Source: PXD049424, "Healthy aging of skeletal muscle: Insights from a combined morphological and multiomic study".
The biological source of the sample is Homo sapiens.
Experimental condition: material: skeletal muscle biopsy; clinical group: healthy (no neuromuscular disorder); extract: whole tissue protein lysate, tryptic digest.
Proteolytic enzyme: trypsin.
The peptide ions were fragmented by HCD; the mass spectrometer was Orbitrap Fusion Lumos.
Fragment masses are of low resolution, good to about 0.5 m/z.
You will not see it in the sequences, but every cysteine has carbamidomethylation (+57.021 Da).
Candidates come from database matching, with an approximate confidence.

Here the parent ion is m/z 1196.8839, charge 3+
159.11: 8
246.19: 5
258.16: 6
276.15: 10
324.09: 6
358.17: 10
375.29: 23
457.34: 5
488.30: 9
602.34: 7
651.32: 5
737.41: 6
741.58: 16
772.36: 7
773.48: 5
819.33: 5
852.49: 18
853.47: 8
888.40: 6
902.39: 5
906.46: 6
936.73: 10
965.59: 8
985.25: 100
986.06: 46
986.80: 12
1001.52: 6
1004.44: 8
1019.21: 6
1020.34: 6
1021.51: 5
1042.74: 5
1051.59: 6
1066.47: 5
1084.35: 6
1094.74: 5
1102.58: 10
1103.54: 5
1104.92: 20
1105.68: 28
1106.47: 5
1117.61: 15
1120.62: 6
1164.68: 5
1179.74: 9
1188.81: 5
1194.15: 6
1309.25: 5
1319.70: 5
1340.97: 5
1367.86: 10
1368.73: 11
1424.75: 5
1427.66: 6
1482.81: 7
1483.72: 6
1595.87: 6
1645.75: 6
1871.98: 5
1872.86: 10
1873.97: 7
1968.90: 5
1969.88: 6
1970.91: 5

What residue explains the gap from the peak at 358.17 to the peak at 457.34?
A residue mass of 99.07, that of valine (V), matches the observed gap of 99.17.

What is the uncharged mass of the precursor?
3587.630 Da; that is (m/z − 1.00728) times 3.

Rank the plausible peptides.
IDEVSCDSITISWNPPEYDGGCQISNYIVEK
Reliability: 0.99

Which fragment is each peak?
imm W: 159.11
y2-H2O: 258.16
y2: 276.15
b3: 358.17
y3: 375.29
b4: 457.34
y4: 488.30
y5: 651.32
b7: 819.33
y7: 852.49
y7 iso1: 853.47
b8: 906.46
y16(2+): 936.73
y8: 965.59
y17(2+): 985.25
b9-H2O: 1001.52
b19-H2O(2+) or b10-H2O: 1102.58
b10: 1120.62
y12: 1367.86
y13: 1482.81
y13 iso1: 1483.72
y14: 1645.75
y16: 1871.98
y17: 1968.90
y17 iso1: 1969.88

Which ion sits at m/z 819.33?
Identity of m/z 819.33: b7 - the first 7 residues (IDEVSCD), charge 1+.